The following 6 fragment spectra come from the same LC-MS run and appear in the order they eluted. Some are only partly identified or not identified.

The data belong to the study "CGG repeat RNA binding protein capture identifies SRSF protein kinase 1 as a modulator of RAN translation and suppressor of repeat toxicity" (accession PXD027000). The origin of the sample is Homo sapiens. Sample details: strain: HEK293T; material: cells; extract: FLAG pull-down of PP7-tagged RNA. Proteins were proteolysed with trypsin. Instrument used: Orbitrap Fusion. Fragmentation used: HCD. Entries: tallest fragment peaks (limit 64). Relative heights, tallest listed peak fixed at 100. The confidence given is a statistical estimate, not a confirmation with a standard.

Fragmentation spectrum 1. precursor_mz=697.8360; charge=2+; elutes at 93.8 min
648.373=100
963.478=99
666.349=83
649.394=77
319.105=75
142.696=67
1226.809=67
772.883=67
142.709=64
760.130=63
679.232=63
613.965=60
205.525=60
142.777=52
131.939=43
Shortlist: {"SC[Carbamidomethyl]ALAEDPQELR[Label:13C(6)]": 0.65, "something unlisted": 0.35}
Observed mass: 1393.657 Da
Interpreted peaks: 648.373 -> y5 | 963.478 -> y8 | 319.105 -> b3

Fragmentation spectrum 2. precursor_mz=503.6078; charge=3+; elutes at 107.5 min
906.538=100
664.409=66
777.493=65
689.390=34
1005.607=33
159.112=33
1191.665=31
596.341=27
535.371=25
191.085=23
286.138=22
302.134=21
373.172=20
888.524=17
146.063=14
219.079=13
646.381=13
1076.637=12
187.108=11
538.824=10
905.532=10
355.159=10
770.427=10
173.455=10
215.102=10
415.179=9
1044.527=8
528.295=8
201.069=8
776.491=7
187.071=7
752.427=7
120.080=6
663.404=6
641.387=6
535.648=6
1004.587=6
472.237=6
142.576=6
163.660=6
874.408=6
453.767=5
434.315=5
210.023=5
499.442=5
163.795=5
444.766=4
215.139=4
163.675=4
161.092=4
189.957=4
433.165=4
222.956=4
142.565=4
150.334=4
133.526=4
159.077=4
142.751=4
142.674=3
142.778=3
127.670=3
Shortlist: {"MSVDAVEIETLR[Label:13C(6)15N(4)]K[Label:13C(6)15N(2)]": 0.99}
Calculated monoisotopic mass: 1507.8035 Da; Matched intensity: 75%; Source protein: General transcription factor II-I (GTF2I, P78347); Observed mass: 1507.802 Da
Interpreted peaks: 906.538 -> y7 | 664.409 -> y5 | 777.493 -> y6 | 689.390 -> y12++ | 1005.607 -> y8 | 159.112 -> int SV-CO | 1191.665 -> y10 | 596.341 -> y10++ | 535.371 -> y4 | 191.085 -> a2 | 286.138 -> int VDA | 302.134 -> int SVD | 373.172 -> int SVDA | 888.524 -> y7-H2O | 219.079 -> b2 | 1076.637 -> y9 | 187.108 -> int SV | 538.824 -> y9++ | 215.102 -> int VD | 415.179 -> int DAVE | 201.069 -> b2-H2O | 187.071 -> int DA | 453.767 -> y7++ | 434.315 -> y3 | 444.766 -> y7-H2O++ | 215.139 -> int TL | 159.077 -> int DA-CO

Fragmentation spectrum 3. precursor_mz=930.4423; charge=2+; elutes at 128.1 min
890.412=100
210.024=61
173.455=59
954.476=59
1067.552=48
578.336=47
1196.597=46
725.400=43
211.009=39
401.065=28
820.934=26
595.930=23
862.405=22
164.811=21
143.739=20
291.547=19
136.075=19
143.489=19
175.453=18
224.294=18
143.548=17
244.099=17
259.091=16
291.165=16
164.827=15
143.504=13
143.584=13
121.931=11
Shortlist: {"YEEELEINDFPQTAR[Label:13C(6)]": 0.90}
Calculated monoisotopic mass: 1858.8681 Da; Matched intensity: 31%; Source protein: Probable ATP-dependent RNA helicase DDX46 (DDX46, Q7L014); Observed mass: 1858.870 Da
Interpreted peaks: 954.476 -> y8 | 1067.552 -> y9 | 578.336 -> y5 | 1196.597 -> y10 | 725.400 -> y6 | 136.075 -> immonium Y

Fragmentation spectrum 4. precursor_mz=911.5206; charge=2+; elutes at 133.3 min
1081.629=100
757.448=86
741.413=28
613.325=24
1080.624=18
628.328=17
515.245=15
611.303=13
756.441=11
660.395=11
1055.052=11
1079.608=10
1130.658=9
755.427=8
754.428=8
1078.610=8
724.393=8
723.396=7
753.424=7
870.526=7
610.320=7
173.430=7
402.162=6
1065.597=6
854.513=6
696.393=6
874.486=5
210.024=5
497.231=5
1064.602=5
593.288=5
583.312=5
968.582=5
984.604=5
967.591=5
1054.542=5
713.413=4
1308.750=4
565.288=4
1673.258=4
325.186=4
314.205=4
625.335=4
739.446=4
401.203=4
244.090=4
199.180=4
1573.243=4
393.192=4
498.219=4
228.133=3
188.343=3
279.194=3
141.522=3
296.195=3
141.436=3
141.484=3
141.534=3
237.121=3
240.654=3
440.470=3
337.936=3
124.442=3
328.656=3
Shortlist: {"ILSAENIPNLPPGGGLAGK[Label:2H(4)]": 0.90}
Calculated monoisotopic mass: 1821.0298 Da; Matched intensity: 57%; Source protein: Protein phosphatase 1B (PPM1B, O75688); Observed mass: 1821.027 Da
Interpreted peaks: 1081.629 -> y12 | 757.448 -> y9 | 741.413 -> b7 | 628.328 -> b6 | 611.303 -> b6-NH3 | 660.395 -> y8 | 724.393 -> b7-NH3 | 723.396 -> b7-H2O | 870.526 -> y10 | 610.320 -> b6-H2O | 402.162 -> int SAEN | 1065.597 -> b10 | 1064.602 -> y12-NH3 | 713.413 -> a7 | 1308.750 -> y14 | 325.186 -> int NIP | 314.205 -> b3 | 401.203 -> int LSAE | 244.090 -> int EN | 199.180 -> a2 | 228.133 -> int NI | 279.194 -> y3 | 296.195 -> b3-H2O

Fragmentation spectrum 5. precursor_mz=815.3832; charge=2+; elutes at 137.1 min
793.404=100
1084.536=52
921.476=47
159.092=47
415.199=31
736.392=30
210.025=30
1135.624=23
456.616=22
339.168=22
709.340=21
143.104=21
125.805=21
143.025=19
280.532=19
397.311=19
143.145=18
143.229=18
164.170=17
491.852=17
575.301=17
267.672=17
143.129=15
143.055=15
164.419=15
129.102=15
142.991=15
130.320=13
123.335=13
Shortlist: {"LDWMYQGPGGMVNR[Label:13C(6)]": 0.90}
Calculated monoisotopic mass: 1628.7535 Da; Matched intensity: 42%; Source protein: Pre-mRNA-splicing factor CWC25 homolog (CWC25, Q9NXE8); Observed mass: 1628.752 Da
Interpreted peaks: 793.404 -> y8 | 1084.536 -> y10 | 921.476 -> y9 | 159.092 -> immonium W | 415.199 -> b3 | 736.392 -> y7

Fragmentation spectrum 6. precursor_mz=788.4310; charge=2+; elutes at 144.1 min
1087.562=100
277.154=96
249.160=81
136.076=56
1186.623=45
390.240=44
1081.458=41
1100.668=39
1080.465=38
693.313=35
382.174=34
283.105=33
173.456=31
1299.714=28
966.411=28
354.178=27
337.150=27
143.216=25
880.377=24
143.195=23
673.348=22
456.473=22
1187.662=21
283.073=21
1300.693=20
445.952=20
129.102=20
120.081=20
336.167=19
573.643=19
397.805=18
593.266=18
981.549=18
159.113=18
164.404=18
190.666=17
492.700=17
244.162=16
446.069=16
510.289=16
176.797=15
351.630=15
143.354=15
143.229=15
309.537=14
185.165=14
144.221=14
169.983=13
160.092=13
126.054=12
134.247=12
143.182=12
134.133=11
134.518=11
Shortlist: {"LYLVSDVLYNSSAK[Label:2H(4)]": 0.80, "something unlisted": 0.20}
Observed mass: 1574.847 Da
Interpreted peaks: 1087.562 -> y10 | 277.154 -> b2 | 249.160 -> a2 | 136.076 -> immonium Y | 1186.623 -> y11 | 390.240 -> b3 | 1299.714 -> y12 | 673.348 -> y6 | 510.289 -> y5